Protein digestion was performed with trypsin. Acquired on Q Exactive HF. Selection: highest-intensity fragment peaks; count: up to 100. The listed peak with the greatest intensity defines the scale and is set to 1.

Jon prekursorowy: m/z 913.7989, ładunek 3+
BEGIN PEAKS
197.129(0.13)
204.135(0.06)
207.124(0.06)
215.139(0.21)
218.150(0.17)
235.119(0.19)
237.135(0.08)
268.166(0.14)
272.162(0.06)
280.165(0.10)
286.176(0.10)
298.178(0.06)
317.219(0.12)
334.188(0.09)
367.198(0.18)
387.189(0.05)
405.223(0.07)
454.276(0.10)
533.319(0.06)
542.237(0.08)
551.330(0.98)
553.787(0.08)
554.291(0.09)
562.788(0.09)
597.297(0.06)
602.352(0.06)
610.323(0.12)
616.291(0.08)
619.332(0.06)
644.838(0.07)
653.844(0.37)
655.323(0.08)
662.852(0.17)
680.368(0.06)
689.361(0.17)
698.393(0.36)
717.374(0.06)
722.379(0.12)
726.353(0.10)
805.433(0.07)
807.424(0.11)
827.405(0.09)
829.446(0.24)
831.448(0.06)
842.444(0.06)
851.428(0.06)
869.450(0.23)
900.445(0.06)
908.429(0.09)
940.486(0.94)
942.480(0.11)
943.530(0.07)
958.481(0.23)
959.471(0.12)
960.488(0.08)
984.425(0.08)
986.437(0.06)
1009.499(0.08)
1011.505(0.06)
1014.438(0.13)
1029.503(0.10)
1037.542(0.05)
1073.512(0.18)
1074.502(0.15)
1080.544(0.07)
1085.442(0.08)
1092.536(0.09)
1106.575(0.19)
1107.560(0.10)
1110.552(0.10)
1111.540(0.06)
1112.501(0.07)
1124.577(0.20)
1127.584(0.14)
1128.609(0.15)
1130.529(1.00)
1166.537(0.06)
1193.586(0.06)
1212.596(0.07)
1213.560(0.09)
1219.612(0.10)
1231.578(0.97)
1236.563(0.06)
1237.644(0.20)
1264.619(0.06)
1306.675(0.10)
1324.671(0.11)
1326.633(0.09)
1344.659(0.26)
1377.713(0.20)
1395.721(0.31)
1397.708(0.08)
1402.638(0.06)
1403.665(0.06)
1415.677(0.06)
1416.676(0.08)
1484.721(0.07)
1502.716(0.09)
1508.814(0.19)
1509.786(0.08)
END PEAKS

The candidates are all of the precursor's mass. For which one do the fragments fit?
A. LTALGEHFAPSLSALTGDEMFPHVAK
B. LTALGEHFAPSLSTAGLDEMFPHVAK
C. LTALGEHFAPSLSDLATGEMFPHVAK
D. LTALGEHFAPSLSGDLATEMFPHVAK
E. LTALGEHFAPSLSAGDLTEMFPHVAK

It's A: LTALGEHFAPSLSALTGDEMFPHVAK.

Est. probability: 0.99
Ions assigned: {"y2": 218.15, "y3": 317.22, "y4": 454.28, "y5": 551.33, "y6": 698.39, "y7": 829.45, "y8": 958.48, "y9": 1073.51, "y10": 1130.53, "y11": 1231.58, "y11(2+)": 616.29, "y12": 1344.66, "y13": 1415.68, "y14": 1502.72, "y17(2+)": 900.45, "y19(2+)": 1009.50, "b2": 215.14, "b3": 286.18, "b7": 722.38, "b8": 869.45, "b9": 940.49, "b10": 1037.54, "b11": 1124.58, "b11(2+)": 562.79, "b12": 1237.64, "b12(2+)": 619.33, "b13": 1324.67, "b13(2+)": 662.85, "b14": 1395.72, "b15": 1508.81, "b16(2+)": 805.43, "y10-18": 1112.50, "y11-18": 1213.56, "y12-18": 1326.63, "y13-18": 1397.71, "y14-18": 1484.72, "b2-18": 197.13, "b3-18": 268.17, "b8-18": 851.43, "b11-18": 1106.58, "b11-18(2+)": 553.79, "b12-18(2+)": 610.32, "b13-18": 1306.68, "b13-18(2+)": 653.84, "b14-18": 1377.71, "b14-18(2+)": 689.36, "int PH-28": 207.12, "int PH": 235.12, "int HV": 237.14, "int LSA": 272.16, "int PSL-18": 280.17, "int PSL": 298.18, "int PHV": 334.19, "int LTGD": 387.19, "int PHVA": 405.22, "b11-18(2+) isotope": 554.29, "y13 isotope": 1416.68}